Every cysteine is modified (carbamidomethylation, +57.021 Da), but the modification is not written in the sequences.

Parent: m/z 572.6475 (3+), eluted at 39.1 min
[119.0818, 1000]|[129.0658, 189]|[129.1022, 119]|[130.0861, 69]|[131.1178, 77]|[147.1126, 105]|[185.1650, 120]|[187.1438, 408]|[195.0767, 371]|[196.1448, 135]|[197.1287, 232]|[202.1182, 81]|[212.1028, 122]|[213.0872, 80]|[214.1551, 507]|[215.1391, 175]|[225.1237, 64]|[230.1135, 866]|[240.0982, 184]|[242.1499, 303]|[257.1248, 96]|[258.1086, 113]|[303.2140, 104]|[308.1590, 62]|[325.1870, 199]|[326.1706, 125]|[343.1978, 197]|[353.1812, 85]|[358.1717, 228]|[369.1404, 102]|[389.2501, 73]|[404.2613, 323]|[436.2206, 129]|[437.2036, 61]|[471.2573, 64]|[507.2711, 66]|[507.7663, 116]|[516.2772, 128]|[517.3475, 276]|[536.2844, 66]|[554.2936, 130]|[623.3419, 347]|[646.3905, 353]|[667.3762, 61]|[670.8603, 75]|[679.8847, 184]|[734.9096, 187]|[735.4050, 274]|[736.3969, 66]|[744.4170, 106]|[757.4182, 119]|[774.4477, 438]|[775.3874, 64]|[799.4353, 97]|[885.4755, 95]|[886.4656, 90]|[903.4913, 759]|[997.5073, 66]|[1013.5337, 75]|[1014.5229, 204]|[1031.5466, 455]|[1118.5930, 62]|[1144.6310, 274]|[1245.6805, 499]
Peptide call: TQQITLQEQEITRK
Confidence in the match: 99%
Modifications: none; Theoretical neutral mass: 1714.9214 Da; Mass error: -0.4 ppm; Matched intensity: 76%; Backbone bonds with an ion: 12 of 13; Observed mass: 1714.921 Da; Residues the ladder does not order: T1-Q2
Peak identities:
[119.0818, 1000] ?|[129.0658, 189] ?|[129.1022, 119] y1-H2O|[130.0861, 69] y1-NH3|[131.1178, 77] ?|[147.1126, 105] y1|[185.1650, 120] ?|[187.1438, 408] int(IT-CO)|[195.0767, 371] ?|[196.1448, 135] ?|[197.1287, 232] int(IT-H2O)|[202.1182, 81] a2|[212.1028, 122] b2-H2O|[213.0872, 80] b2-NH3|[214.1551, 507] int(QI-CO)|[215.1391, 175] int(IT)|[225.1237, 64] ?|[230.1135, 866] b2|[240.0982, 184] int(QE-H2O)|[242.1499, 303] int(QI)|[257.1248, 96] int(QQ)|[258.1086, 113] int(QE)|[303.2140, 104] y2|[308.1590, 62] ?|[325.1870, 199] int(QIT-H2O)|[326.1706, 125] ?|[343.1978, 197] int(QIT)|[353.1812, 85] ?|[358.1717, 228] b3|[369.1404, 102] ?|[389.2501, 73] ?|[404.2613, 323] y3|[436.2206, 129] ?|[437.2036, 61] ?|[471.2573, 64] b4|[507.2711, 66] y8-H2O++|[507.7663, 116] y8-NH3++|[516.2772, 128] y8++|[517.3475, 276] y4|[536.2844, 66] ?|[554.2936, 130] b5-H2O|[623.3419, 347] y10++|[646.3905, 353] y5|[667.3762, 61] b6-H2O|[670.8603, 75] ?|[679.8847, 184] y11++|[734.9096, 187] y12-H2O++|[735.4050, 274] y12-NH3++|[736.3969, 66] ?|[744.4170, 106] ?|[757.4182, 119] y6-NH3|[774.4477, 438] y6|[775.3874, 64] ?|[799.4353, 97] y13-NH3++|[885.4755, 95] y7-H2O|[886.4656, 90] y7-NH3|[903.4913, 759] y7|[997.5073, 66] ?|[1013.5337, 75] y8-H2O|[1014.5229, 204] y8-NH3|[1031.5466, 455] y8|[1118.5930, 62] ?|[1144.6310, 274] y9|[1245.6805, 499] y10

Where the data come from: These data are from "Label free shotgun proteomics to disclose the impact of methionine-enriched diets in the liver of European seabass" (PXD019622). The sample was prepared from Dicentrarchus labrax. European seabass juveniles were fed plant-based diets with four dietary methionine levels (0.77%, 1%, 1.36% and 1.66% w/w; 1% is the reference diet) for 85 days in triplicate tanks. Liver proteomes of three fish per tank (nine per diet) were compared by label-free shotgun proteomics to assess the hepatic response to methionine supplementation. Conditions of this sample: material: liver; time: 85 days of feeding. Proteins were subjected to digestion with trypsin. Measurements were performed with Q Exactive as the instrument.